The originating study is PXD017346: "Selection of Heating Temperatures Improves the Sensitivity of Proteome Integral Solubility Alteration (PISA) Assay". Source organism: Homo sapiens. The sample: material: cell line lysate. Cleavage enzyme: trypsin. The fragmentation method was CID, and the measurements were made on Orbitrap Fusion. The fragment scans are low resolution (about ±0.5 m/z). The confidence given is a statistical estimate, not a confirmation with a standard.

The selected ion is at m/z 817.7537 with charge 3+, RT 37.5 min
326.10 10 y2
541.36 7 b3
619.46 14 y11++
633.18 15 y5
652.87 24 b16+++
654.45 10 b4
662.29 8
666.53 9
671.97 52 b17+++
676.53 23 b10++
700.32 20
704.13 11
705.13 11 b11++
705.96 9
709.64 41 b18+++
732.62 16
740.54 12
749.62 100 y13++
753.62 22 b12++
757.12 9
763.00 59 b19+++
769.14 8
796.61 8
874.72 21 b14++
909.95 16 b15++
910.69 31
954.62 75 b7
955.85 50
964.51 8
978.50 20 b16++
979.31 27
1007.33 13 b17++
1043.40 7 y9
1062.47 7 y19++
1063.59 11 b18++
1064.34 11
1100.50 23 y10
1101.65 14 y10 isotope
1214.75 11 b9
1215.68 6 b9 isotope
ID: [TMT6plex]-VVILGQDPYHGPNQAHGLC[Carbamidomethyl]F, probability 0.99
Modifications: a TMT 6/10/11-plex tag on the N-terminus and carbamidomethylation on C19; Chemical formula: C108[13C]4H168N29[15N]O30S; Calculated monoisotopic mass: 2450.2368 Da; Precursor error: +1.0 ppm; Intensity explained: 72%; Protein: Uracil-DNA glycosylase (UNG, P13051); Species: Homo sapiens; Termini: one end was not made by the enzyme; Residues whose order the peaks leave open: V2-I3, G5-D7, P8-Y9, N13-Q14